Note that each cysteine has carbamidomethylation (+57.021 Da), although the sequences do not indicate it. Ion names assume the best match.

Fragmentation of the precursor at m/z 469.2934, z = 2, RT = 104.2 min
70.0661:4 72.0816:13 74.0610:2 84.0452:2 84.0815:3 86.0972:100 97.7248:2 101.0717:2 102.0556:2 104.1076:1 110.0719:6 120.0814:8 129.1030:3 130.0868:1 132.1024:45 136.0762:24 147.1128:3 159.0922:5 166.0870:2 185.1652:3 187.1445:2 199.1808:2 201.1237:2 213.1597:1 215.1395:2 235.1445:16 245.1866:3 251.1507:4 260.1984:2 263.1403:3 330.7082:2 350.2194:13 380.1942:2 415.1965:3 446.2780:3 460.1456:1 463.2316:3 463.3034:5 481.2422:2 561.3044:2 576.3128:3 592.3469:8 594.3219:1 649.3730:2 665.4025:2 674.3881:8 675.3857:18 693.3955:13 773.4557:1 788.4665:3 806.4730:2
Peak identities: 132.1024 = y1 +L; 245.1866 = y2 +L; 213.1597 = b2 +VI; 350.2194 = b3 +H; 463.3034 = b4 +L; 592.3469 = b5 +E; 693.3955 = b6 +T; 806.4730 = b7 +L; 675.3857 = b6-H2O; 788.4665 = b7-H2O; 185.1652 = a2; 665.4025 = a6; 187.1445 = internal TL-CO; 215.1395 = internal TL; 251.1507 = internal IH; 380.1942 = internal HLE; 481.2422 = internal HLET; 72.0816 = imm(V); 74.0610 = imm(T); 84.0452 = imm(E-H2O); 86.0972 = imm(L/I); 102.0556 = imm(E); 110.0719 = imm(H)
Rank 1: VIHLETLL
Confidence: 99%
Close rivals: none found
Mods: none
Chemical formula: C44H76N10O12
Calculated monoisotopic mass: 936.5644 Da
Mass error: +8.3 ppm
Share of listed intensity explained: 69%
Measured neutral mass: 936.572 Da
Cleavage: one end was not made by the enzyme
Order not shown by the fragments: V1-I2

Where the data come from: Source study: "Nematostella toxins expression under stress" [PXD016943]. Organism(s): Nematostella vectensis. Conditions of this sample: material: whole polyps (3 females pooled); strain: North Carolina population; treatment: control (20 °C, normal conditions). Cleavage enzyme: trypsin. Note that the data were acquired on Q Exactive with HCD fragmentation.